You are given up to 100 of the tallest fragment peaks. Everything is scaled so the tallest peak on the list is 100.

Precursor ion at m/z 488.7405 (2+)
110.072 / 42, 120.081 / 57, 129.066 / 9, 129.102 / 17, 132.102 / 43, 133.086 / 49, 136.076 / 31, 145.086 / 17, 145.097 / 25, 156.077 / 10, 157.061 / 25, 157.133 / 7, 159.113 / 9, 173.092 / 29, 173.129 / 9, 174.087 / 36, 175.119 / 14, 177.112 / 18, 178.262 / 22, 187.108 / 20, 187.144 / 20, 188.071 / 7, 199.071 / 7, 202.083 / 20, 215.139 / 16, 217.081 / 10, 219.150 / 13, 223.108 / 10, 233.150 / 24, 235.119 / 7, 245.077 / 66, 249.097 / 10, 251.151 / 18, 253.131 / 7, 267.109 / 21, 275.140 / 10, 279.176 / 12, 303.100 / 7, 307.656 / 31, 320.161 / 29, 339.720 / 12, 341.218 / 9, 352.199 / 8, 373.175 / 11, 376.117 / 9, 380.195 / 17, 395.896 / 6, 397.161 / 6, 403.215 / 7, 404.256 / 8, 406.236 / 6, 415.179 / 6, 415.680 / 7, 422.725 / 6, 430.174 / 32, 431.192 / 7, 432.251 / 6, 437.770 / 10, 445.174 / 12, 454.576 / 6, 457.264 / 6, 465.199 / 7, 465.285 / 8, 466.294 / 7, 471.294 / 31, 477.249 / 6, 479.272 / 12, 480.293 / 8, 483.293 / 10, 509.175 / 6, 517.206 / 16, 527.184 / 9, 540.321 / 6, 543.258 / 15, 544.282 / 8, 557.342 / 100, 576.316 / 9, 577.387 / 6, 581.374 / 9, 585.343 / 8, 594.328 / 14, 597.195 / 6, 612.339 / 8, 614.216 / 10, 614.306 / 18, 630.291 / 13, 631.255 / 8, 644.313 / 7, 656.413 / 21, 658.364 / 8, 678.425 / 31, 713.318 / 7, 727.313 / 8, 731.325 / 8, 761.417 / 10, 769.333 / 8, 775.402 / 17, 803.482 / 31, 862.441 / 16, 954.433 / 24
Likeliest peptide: NSYEHLTL - 0.99
Calculated mass: 975.4662 Da
Mass error: +0.3 ppm
Share of listed intensity explained: 20%
Backbone bonds with an ion: 7 of 7
Source protein: Centromere protein F (CENPF, P49454)
Taxon: Homo sapiens
Peak annotations: 110.07 -> immonium H; 132.10 -> y1; 136.08 -> immonium Y; 174.09 -> a2; 202.08 -> b2; 215.14 -> y2-H2O; 233.15 -> y2; 465.29 -> y4-H2O; 483.29 -> y4; 594.33 -> y5-H2O; 612.34 -> y5; 614.22 -> b5-NH3; 631.26 -> b5; 727.31 -> b6-NH3; 775.40 -> y6; 862.44 -> y7

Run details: The sample originates from Homo sapiens. The sample: clinical group: acute myeloid leukemia; extract: HLA-bound peptides (immunoprecipitation). Digestion protocol: none (no protease). Frag. method: HCD.